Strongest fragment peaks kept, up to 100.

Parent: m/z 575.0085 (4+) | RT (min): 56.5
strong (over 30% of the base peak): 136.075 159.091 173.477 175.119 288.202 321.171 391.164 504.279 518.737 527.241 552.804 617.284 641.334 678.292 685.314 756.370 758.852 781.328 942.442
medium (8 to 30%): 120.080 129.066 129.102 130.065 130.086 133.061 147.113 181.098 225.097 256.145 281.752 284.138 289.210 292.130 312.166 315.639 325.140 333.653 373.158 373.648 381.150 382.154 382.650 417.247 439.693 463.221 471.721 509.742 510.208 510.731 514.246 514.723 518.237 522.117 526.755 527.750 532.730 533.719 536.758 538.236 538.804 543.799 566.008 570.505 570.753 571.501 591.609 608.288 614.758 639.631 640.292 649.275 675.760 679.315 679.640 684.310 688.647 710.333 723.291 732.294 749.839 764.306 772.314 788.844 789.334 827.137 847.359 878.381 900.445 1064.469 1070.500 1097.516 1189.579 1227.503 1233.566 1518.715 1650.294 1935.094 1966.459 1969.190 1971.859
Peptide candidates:
1. [+27.9949]-SQHERDPWYQWDHSELR (more likely than not)
2. S[+27.9949]QHERDPWYQWDHSELR (less likely)
Precursor neutral mass: 2296.005 Da
Peaks accounted for for the leading candidate:
ion	m/z
y4	504.279
b6++	391.164
y5	641.334
y2	288.202
W immonium	159.091
y5++	321.171
y7	942.442
Y immonium	136.075
y6	756.370
y1	175.119
y9++	617.284
b6	781.328
y15+++	685.314
y8-NH3++	527.241
b10++	678.292
y11++	758.852
y14+++	639.631
y10++	710.333
b8++	532.730
y8	1070.500
y9	1233.566
int(HERD)	538.236
b7++	439.693
y8-H2O++	526.755
int(YQ)	292.130
int(PW)	284.138
b6-H2O++	382.154
y3	417.247
int(PW-CO)	256.145
y11-H2O++	749.839
b9	1227.503
b7	878.381
b8	1064.469
precursor-NH3++++	570.753
b6-NH3++	382.650
int(HS)	225.097
y9-H2O++	608.288
y7++	471.721
b6-NH3	764.306
y5-H2O++	312.166
b5-NH3++	325.140
precursor-H2O++++	570.505
b5-NH3	649.275
b5++	333.653
b3	381.150

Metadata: This sample is of Mus musculus origin. Recorded for this sample: strain: CD-1 IGS. The digest was prepared with trypsin. Source instrument: Orbitrap Fusion.